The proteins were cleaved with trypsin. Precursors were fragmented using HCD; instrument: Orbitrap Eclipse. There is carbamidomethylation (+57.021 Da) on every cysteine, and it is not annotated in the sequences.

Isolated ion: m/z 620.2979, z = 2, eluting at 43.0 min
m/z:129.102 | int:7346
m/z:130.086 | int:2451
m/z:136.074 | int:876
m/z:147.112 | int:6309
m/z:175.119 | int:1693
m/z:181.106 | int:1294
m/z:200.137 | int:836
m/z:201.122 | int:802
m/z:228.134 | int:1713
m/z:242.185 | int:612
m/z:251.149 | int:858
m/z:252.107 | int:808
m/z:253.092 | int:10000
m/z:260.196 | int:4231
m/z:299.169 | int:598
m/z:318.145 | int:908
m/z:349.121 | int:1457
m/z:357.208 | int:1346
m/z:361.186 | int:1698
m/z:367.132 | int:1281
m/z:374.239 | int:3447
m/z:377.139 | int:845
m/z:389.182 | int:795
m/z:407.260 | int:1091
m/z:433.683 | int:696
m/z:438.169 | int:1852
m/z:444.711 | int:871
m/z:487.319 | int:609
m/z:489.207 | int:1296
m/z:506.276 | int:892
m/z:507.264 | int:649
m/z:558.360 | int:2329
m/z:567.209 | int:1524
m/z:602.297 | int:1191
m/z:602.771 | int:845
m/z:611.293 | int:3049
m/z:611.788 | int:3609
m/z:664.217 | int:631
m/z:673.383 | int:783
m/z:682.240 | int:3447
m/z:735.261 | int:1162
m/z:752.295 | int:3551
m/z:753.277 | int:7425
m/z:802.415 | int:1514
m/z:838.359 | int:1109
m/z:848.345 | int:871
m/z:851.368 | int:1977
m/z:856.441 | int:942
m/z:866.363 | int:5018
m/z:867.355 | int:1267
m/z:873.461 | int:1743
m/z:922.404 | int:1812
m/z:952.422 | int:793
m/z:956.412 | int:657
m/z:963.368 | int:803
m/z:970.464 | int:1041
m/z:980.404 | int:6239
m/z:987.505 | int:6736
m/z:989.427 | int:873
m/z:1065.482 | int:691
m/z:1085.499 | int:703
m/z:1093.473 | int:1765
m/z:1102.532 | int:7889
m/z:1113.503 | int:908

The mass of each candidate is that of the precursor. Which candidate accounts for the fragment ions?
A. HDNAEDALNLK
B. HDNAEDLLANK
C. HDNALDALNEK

The answer is A.

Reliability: 99%
Peak identities: 253.092 (b2), 1102.532 (y10), 753.277 (b7), 129.102 (y1-H2O), 987.505 (y9), 147.112 (y1), 980.404 (b9), 866.363 (b8), 260.196 (y2), 611.788 (precursor-NH3²⁺), 374.239 (y3), 682.240 (b6), 611.293 (precursor-H2O²⁺), 130.086 (y1-NH3), 558.360 (y5), 438.169 (b4), 1093.473 (b10), 873.461 (y8), 228.134 (int LN), 567.209 (b5), 802.415 (y7), 349.121 (b3-H2O), 357.208 (y3-NH3), 367.132 (b3), 735.261 (b7-H2O), 838.359 (a8), 970.464 (y9-NH3), 856.441 (y8-NH3), 848.345 (b8-H2O), 377.139 (b7²⁺), 200.137 (int LN-CO), 963.368 (b9-NH3), 673.383 (y6), 1085.499 (y10-NH3), 433.683 (b8²⁺), 664.217 (b6-H2O), 242.185 (y2-H2O), 487.319 (y4), 299.169 (int ALN)